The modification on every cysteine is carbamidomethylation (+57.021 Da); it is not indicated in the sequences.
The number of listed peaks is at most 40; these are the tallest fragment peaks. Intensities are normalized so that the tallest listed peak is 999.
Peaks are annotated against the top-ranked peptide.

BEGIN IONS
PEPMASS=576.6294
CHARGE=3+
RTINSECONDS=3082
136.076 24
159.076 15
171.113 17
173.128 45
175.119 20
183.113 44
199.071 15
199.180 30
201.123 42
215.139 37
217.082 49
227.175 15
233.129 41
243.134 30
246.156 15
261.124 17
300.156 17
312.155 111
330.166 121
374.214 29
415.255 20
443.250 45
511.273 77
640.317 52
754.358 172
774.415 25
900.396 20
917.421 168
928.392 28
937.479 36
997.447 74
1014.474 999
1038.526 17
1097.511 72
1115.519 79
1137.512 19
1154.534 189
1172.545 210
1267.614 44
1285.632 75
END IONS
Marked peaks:
| m/z | ion |
|---|---|
| 136.076 | imm. Y |
| 159.076 | int GT |
| 171.113 | int IG |
| 173.128 | a2 |
| 175.119 | y1 |
| 183.113 | b2-H2O |
| 199.071 | int SE-H2O |
| 199.180 | int LI-CO |
| 201.123 | b2 |
| 215.139 | int EL-CO |
| 217.082 | int SE |
| 227.175 | int LI |
| 233.129 | int PY-CO |
| 243.134 | int EL |
| 246.156 | y2 |
| 261.124 | int PY |
| 312.155 | b3-H2O |
| 330.166 | b3 |
| 374.214 | y3 |
| 415.255 | a4 |
| 443.250 | b4 |
| 511.273 | y4 |
| 640.317 | y5 |
| 754.358 | y6 |
| 900.396 | y7-NH3 |
| 917.421 | y7 |
| 997.447 | y8-NH3 |
| 1014.474 | y8 |
| 1097.511 | y9-H2O |
| 1115.519 | y9 |
| 1154.534 | y10-H2O |
| 1172.545 | y10 |
| 1267.614 | y11-H2O |
| 1285.632 | y11 |
Proposed peptide: LSELIGTPYNEHQAR
Conf.: 0.99
Elemental formula: C75H118N22O25
Theoretical neutral mass: 1726.8638 Da
Precursor mass error: +1.5 ppm
Matched intensity: 96%
Measured neutral mass: 1726.866 Da
Residues whose order the peaks leave open: L1-S2

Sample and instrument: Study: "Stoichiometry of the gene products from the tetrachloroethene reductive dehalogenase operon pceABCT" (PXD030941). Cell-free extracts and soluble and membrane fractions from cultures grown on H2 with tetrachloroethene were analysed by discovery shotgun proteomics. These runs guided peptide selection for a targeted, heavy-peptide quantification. Sonication lysis, ultracentrifugation into soluble and membrane fractions, RapiGest, reduction/alkylation, Trypsin/LysC digestion, C18 stage tip; nanoLC C18 150 min gradient on Orbitrap Exploris 480, DDA top10 HCD. The digestion used trypsin. Which instrument? Orbitrap Exploris 480.